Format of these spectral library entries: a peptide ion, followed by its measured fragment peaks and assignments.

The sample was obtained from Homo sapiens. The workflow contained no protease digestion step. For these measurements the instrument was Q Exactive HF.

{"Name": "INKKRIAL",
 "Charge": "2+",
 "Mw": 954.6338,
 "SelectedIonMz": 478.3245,
 "mz": [955.638,842.559,86.097,728.511,600.418,824.526,129.102,938.612,84.081,472.324,70.066,130.755,228.134,251.088,427.266,853.522,398.778,182.081,211.107,87.044,226.118,136.075,83.682,204.048,183.113,243.144,123.081,356.232,469.320,132.102,72.081,365.239,239.102,130.767,200.139,84.045,101.071,421.754,523.021,461.171,320.715],
 "RelativeIntensity": [100,85,33,31,20,15,13,12,5,5,5,4,4,3,3,3,3,2,2,2,2,2,2,2,2,2,2,2,2,2,2,2,2,2,2,2,1,1,1,1,1],
 "label": ["prec","y7","Imm-L/I","y6","y5","","","","Imm-K-NH3","y4","","","b2","","","","","","b2-NH3","","","","","","","int. NK","","b3","prec-H2O++","y1","","","","","a2","","","","","","b5++"]}
Certainty: confident, 99%

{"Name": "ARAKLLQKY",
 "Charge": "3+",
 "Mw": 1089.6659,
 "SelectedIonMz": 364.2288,
 "mz": [86.097,136.076,129.102,1090.671,927.607,427.277,512.365,625.451,540.363,84.081,310.176,240.134,261.679,1073.645,185.081,781.504,366.944,130.749,165.055,551.319,347.112,420.225,239.150,106.050,169.086,316.209,219.136,228.146,242.149,83.678,211.119,421.208,123.081,276.163,348.935,97.065,130.737,130.759,909.587,84.045,455.272,438.235,653.445,498.339,83.672,356.239,651.393,329.159,346.164,257.160,200.140,329.122,199.181,401.288,564.339,85.065,139.075,209.055,283.154,181.086,368.924,225.111,781.750,891.222],
 "RelativeIntensity": [100,91,83,83,76,65,49,49,48,27,26,26,25,24,22,20,19,19,18,16,15,14,14,14,13,13,12,12,12,12,11,10,9,9,9,9,8,8,7,7,6,6,6,6,6,6,5,5,5,5,5,5,5,5,4,4,4,4,4,4,4,4,4,4],
 "label": ["Imm-L/I","Imm-Y","","prec","","b4","a5","a6","b5","Imm-K-NH3","y2","","b5-H2O++","","","b7","","","","y4","","y3-H2O","","","","","","b2","","","b2-NH3","y3-NH3","","y4++","","","","","","Imm-Q-NH3","","y3","b6","","","int. RAK","","","","","","","","","","","","","","","","","",""]}
Certainty: confident, 99%